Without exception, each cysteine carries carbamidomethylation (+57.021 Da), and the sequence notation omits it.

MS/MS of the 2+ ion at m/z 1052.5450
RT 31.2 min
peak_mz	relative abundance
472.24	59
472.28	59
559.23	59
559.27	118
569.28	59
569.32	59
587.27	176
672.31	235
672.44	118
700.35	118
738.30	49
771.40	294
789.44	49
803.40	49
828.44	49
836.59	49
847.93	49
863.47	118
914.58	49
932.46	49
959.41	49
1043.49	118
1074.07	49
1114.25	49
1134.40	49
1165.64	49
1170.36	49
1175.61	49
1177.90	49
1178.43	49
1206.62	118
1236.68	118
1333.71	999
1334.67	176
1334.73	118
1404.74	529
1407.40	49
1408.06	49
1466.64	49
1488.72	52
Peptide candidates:
#1 EVSDGVIAPGYSQEALDILK: weak, 60%
Peaks accounted for: y6 = 672.44 | y12 = 1333.71 | y13 = 1404.74 | b6 = 587.27 | b7 = 700.35 | b8 = 771.40 | y16-H2O²⁺ = 828.44

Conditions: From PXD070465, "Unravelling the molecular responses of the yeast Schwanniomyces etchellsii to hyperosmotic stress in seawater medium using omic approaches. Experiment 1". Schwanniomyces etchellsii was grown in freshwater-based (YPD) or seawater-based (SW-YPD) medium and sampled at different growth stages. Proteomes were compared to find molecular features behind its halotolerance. enzyme=trypsin. The data come from TripleTOF 6600+.